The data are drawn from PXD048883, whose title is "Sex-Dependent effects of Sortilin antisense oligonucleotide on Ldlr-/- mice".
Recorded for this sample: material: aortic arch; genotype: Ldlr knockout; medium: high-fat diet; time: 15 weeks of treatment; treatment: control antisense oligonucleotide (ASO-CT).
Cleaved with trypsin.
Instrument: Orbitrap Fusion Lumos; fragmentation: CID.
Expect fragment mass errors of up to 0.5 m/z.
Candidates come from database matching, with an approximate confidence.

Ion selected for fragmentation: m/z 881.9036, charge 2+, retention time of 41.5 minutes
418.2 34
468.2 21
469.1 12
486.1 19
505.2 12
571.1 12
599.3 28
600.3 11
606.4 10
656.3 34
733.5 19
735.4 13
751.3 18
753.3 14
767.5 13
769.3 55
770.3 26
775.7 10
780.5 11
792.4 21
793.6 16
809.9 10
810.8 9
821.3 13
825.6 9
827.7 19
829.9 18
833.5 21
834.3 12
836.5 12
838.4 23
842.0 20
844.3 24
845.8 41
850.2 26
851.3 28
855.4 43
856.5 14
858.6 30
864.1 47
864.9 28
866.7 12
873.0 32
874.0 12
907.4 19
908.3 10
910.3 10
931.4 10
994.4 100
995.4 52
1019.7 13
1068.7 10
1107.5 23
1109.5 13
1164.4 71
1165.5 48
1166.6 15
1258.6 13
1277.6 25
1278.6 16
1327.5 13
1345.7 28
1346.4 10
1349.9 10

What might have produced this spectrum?
DPDSALGISDGETSPSSK
Reliability: 99%

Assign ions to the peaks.
y4 (418.2), y5 (505.2), y6 (606.4), y7 (735.4), y8 (792.4), y9 (907.4), y10 (994.4), y11 (1107.5), y12 (1164.4), y13 (1277.6), b5 (486.1), b6 (599.3), b7 (656.3), b8 (769.3), b13 (1258.6), b14 (1345.7), b5-H2O (468.2), b8-H2O (751.3), b9-H2O (838.4), b14-H2O (1327.5), precursor-H2O²⁺ (873.0), b6 M+1 (600.3), b8 M+1 (770.3), y9 M+1 (908.3), y10 M+1 (995.4), y12 M+1 (1165.5), y13 M+1 (1278.6)

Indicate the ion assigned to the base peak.
m/z 994.4, ion y10, the last 10 residues (SDGETSPSSK), charge 1+.

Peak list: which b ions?
b5, b6, b7, b8, b13 and b14.

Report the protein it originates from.
Cordon-bleu protein-like 1 (Cobll1, Q3UMF0), residues 538 to 555.

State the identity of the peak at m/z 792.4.
m/z: 792.4 | Ion: y8 | Description: the last 8 residues (GETSPSSK), charge 1+